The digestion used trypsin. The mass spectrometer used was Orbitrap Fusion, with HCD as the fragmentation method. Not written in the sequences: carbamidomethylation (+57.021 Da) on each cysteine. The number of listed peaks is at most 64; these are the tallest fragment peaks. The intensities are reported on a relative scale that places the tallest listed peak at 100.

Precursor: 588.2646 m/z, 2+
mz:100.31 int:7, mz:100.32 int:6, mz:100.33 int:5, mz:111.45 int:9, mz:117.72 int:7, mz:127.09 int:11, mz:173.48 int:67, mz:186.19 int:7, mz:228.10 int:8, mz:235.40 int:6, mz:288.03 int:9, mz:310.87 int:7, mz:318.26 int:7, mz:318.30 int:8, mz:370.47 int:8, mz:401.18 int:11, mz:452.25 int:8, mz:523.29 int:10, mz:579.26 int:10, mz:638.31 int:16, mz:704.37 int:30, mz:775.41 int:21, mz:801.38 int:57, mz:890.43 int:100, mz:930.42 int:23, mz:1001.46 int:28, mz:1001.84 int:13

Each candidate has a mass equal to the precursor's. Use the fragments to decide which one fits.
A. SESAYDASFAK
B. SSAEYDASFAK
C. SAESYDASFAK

Option B, SSAEYDASFAK.

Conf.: 0.99
Peak assignments: 228.10 [b3-18] | 452.25 [y4] | 523.29 [y5] | 579.26 [parent-18^2] | 638.31 [y6] | 801.38 [y7] | 930.42 [y8] | 1001.46 [y9]